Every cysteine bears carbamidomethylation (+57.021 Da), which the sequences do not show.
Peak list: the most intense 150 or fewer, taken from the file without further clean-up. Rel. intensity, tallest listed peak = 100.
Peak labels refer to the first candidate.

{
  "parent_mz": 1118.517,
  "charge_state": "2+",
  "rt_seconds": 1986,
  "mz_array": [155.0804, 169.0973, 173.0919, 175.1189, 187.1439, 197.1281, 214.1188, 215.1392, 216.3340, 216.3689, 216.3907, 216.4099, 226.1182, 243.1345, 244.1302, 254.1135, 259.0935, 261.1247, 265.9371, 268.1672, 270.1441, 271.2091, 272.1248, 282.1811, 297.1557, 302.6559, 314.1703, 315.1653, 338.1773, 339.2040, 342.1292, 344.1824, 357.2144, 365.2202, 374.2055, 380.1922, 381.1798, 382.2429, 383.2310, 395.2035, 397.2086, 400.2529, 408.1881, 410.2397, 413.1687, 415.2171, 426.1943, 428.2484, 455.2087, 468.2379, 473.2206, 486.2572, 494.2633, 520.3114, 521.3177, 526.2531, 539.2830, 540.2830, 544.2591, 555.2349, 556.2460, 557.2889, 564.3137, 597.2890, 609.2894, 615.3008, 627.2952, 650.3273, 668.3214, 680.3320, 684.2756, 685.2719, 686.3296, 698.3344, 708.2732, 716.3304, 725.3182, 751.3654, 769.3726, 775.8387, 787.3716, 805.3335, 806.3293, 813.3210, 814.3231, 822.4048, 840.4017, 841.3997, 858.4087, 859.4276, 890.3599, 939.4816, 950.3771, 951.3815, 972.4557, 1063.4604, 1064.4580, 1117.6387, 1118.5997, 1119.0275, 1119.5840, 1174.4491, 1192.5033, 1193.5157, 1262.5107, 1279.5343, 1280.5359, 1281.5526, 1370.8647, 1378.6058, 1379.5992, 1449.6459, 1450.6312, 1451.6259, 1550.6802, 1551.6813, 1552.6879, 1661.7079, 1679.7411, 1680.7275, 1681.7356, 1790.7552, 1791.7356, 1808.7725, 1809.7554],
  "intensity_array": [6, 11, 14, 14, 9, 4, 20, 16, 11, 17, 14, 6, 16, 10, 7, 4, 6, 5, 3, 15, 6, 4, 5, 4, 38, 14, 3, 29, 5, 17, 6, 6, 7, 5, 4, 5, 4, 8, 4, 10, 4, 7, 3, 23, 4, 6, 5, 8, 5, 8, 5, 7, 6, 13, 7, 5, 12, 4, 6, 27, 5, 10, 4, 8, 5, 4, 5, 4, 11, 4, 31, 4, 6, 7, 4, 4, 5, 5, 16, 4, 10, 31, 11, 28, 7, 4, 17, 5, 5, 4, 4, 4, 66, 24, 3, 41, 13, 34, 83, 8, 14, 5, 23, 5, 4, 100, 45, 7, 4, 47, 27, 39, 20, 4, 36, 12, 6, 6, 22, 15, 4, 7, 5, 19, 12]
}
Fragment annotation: 175.12 y1 +R | 338.18 y2 +Y | 395.20 y3 +G | 555.23 y4 +C | 684.28 y5 +E | 813.32 y6 +E | 950.38 y7 +H | 1063.46 y8 +I | 1192.50 y9 +E | 1279.53 y10 +S | 1378.61 y11 +V | 1449.65 y12 +A | 725.32 y12^2 | 1550.68 y13 +T | 775.84 y13^2 | 1679.74 y14 +E | 1808.77 y15 +E | 214.12 b3 +AAA | 315.17 b4 +T | 428.25 b5 +L | 557.29 b6 +E | 686.33 b7 +E | 787.37 b8 +T | 858.41 b9 +A | 1262.51 y10-NH3 | 716.33 y12-H2O^2 | 1661.71 y14-H2O | 1790.76 y15-H2O | 1791.74 y15-NH3 | 297.16 b4-H2O | 410.24 b5-H2O | 539.28 b6-H2O | 668.32 b7-H2O | 769.37 b8-H2O | 840.40 b9-H2O | 939.48 b10-H2O | 400.25 a5 | 155.08 AT-H2O internal | 173.09 AT internal | 187.14 TL-CO internal | 197.13 TL-H2O internal | 215.14 TL internal | 226.12 AAT-H2O internal | 243.13 LE internal | 244.13 AAT internal | 259.09 EE internal | 344.18 TLE internal | 357.21 AATL internal | 380.19 EIH internal | 415.22 ATLE internal | 473.22 TLEE internal | 540.28 b6-H2O+i | 814.32 y6+i | 841.40 b9-H2O+i | 951.38 y7+i | 1064.46 y8+i | 1193.52 y9+i | 1280.54 y10+i | 1379.60 y11+i | 1551.68 y13+i | 1552.69 y13+2i
Top hit: AAATLEETAVSEIHEECGYR
Confidence in the match: 0.99
Modifications: only the fixed ones
Calculated mass: 2235.0114 Da
Explained intensity: 64%
Protein match: Uridine diphosphate glucose pyrophosphatase NUDT14 (EmuJ_000412700, A0A068Y1H8)
Residues: 298-317
Precursor neutral mass: 2235.019 Da
Order not shown by the fragments: none

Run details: Sample organism: Echinococcus multilocularis. Experimental condition: material: metacestode vesicle tissue; method: nanoLC C18, Q Exactive, data-dependent label-free. Digested with trypsin. The peptide ions were fragmented by HCD.